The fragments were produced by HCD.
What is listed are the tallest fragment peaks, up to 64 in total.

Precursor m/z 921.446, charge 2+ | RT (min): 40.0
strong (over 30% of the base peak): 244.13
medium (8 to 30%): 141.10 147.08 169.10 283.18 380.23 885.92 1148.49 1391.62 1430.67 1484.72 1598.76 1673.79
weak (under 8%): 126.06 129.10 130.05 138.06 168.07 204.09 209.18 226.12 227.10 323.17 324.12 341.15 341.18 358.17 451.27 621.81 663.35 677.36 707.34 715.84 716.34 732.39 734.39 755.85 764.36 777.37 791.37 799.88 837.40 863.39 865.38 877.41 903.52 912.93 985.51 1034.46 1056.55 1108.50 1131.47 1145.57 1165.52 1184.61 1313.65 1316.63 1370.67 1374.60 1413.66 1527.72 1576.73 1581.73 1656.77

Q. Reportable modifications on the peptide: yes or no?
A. Yep: deamidation on Q7.

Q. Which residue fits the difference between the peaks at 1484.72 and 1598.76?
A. They sit 114.04 apart, and that matches asparagine (N) (residue mass 114.04).

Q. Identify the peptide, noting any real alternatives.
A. APPGKPQ[Deamidated]GPPQQEGNNPQ (99%)

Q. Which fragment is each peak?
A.
130.05 → y1-NH3
141.10 → a2
147.08 → y1
169.10 → b2
226.12 → y2-H2O
227.10 → y2-NH3
244.13 → y2
283.18 → internal-PGK
323.17 → b4
341.15 → y3-NH3
358.17 → y3
380.23 → internal-PPGK
451.27 → b5
677.36 → b7
791.37 → b16-NH3(2+)
799.88 → b16(2+)
837.40 → y16(2+)
877.41 → y17-NH3(2+)
885.92 → y17(2+)
912.93 → parent-NH3(2+)
1056.55 → b11
1108.50 → y10
1148.49 → y11-NH3
1165.52 → y11
1184.61 → b12
1313.65 → b13
1370.67 → b14
1374.60 → y13-NH3
1391.62 → y13
1484.72 → b15
1576.73 → y15
1581.73 → b16-NH3
1598.76 → b16
1656.77 → y16-NH3
1673.79 → y16

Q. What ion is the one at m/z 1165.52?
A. m/z 1165.52 is due to y11, that is, the last 11 residues (GPPQQEGNNPQ), charge 1+.

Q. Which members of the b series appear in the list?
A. b2, b4, b5, b7, b11, b12, b13, b14, b15 and b16.

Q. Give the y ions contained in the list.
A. y1, y2, y3, y10, y11, y13, y15, y16 and y17.